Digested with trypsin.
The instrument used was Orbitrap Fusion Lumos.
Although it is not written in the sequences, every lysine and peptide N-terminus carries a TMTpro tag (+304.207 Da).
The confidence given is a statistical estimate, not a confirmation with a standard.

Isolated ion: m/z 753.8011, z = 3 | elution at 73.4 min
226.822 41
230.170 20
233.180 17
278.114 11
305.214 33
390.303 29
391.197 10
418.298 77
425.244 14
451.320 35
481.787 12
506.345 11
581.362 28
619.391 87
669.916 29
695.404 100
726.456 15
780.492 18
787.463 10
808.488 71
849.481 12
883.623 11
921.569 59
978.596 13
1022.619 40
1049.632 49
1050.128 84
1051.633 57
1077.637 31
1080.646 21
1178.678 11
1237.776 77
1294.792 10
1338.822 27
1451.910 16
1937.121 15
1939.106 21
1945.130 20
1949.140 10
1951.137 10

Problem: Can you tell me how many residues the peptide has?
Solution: 11 residues in total.

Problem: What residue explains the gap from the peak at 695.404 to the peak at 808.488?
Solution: Delta = 113.084; match: leucine or isoleucine (L/I) (residue mass 113.084).

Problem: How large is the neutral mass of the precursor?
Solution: (m/z − 1.00728) × 3 = 2258.381 Da.

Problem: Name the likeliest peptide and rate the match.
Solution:
1. IYNILTPEQKK	very strong

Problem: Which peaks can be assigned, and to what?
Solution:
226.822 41 unknown
230.170 20 unknown
233.180 17 unknown
278.114 11 int YN
305.214 33 cleaved tag
390.303 29 a1
391.197 10 int YNI
418.298 77 b1
425.244 14 unknown
451.320 35 y1
481.787 12 unknown
506.345 11 y3²⁺
581.362 28 b2
619.391 87 y5²⁺
669.916 29 y6²⁺
695.404 100 b3
726.456 15 y7²⁺
780.492 18 a4
787.463 10 int PEQK
808.488 71 b4
849.481 12 unknown
883.623 11 y2
921.569 59 b5
978.596 13 unknown
1022.619 40 b6
1049.632 49 unknown
1050.128 84 unknown
1051.633 57 unknown
1077.637 31 unknown
1080.646 21 unknown
1178.678 11 unknown
1237.776 77 y5
1294.792 10 unknown
1338.822 27 y6
1451.910 16 y7
1937.121 15 unknown
1939.106 21 unknown
1945.130 20 unknown
1949.140 10 unknown
1951.137 10 unknown

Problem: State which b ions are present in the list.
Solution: b1, b2, b3, b4, b5 and b6.

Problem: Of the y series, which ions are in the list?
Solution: y1, y2, y3, y5, y6 and y7.

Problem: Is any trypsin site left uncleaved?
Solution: The number of missed sites is 1: after K10.